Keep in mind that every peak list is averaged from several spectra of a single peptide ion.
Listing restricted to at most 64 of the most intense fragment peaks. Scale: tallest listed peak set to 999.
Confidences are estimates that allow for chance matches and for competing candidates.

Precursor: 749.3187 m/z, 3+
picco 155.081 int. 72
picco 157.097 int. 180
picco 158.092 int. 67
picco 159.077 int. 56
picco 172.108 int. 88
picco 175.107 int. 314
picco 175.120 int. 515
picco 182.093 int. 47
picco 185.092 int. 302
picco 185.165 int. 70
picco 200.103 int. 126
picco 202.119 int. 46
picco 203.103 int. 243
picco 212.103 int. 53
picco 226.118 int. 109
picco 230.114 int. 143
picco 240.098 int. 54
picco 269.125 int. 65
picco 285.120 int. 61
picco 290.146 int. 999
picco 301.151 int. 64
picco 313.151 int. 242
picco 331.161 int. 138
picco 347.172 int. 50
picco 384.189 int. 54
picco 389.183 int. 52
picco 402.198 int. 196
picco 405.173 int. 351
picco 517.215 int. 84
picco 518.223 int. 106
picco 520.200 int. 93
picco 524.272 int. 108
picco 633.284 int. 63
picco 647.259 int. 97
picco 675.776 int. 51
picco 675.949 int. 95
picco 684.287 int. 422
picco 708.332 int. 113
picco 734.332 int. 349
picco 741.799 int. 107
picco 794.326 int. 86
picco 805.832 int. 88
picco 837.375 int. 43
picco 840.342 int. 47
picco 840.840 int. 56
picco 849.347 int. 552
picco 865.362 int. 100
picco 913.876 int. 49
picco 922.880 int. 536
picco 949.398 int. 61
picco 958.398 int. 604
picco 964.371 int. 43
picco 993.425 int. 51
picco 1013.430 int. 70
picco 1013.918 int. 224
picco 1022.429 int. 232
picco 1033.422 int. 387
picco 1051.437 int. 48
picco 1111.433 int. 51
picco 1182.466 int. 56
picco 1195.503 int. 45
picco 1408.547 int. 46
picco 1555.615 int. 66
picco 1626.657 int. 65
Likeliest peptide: TTQAFSQDC(cam)R(ox)WDTLDDDR
Conf.: 99%
Modifications: carbamidomethylation on C9 and oxidation on R10
Formula: C91H136N28O37S
Monoisotopic mass: 2244.9342 Da
Matched intensity: 71%
Cleavages seen: 13 of 17
Source protein: Dihydroxy-acid dehydratase (ilvD, P05791)
Position in protein: 387-404
Protein's organism: Escherichia coli
Order not shown by the fragments: F5-S6, C9-R10, W11-D12
Assigned peaks: 290.146 [y2], 958.398 [y15^2], 922.880 [y14^2], 175.120 [y1], 684.287 [y10^2], 405.173 [y3], 734.332 [y6], 175.107 [a2], 185.092 [b2-H2O], 203.103 [b2], 313.151 [b3-H2O], 1022.429 [y16^2], 1013.918 [y16-NH3^2], 402.198 [b4], 230.114 [int TQ], 331.161 [b3], 200.103 [int QA], 741.799 [y11^2], 518.223 [y8^2], 520.200 [y4], 172.108 [int QA-CO], 805.832 [y12^2], 1013.430 [y16-H2O^2], 158.092 [y1-NH3], 301.151 [int TQA], 633.284 [y5], 949.398 [y15-H2O^2], 840.840 [y13-H2O^2+i], 384.189 [b4-H2O], 212.103 [int TQ-H2O], 675.776 [y10-NH3^2], 347.172 [int QAF], 913.876 [y14-H2O^2], 840.342 [y13-H2O^2], 202.119 [int TQ-CO]

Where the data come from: The origin of the sample is Escherichia coli. Method used for fragmentation: HCD.